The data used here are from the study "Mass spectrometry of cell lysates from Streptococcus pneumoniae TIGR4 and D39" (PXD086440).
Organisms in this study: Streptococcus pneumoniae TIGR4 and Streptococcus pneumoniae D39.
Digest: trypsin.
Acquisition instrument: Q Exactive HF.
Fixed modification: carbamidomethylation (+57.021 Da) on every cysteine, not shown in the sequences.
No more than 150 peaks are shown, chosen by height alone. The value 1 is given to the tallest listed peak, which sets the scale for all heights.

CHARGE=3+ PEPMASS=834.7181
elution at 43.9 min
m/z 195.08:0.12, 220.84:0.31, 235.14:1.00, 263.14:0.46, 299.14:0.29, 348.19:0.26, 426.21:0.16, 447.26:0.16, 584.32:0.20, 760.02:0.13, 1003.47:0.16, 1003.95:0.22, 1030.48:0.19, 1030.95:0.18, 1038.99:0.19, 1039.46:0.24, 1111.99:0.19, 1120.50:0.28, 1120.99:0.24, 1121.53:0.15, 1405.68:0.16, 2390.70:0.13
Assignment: VYYANNQEDHDRNVAEHVNSK (90%)
Mods: none; Formula: C105H156N34O38; Error: +0.2 ppm; Bonds covered: 7 of 20; From protein: Endolytic murein transglycosylase (mltG, A0A0H2ZLQ1); Taxon: Streptococcus pneumoniae; Neutral mass: 2501.132 Da; Order not shown by the fragments: V1-Y2, N5-D9, H10-E16, N19-K21
Ion assignments:
ion	m/z
a2	235.14
b2	263.14
y3	348.19
b3	426.21
y4	447.26
y5	584.32
y17++	1003.47
y18-NH3++	1030.48
y18++	1038.99
y19-NH3++	1111.99
y19++	1120.50
y19++ isotope	1120.99
y12	1405.68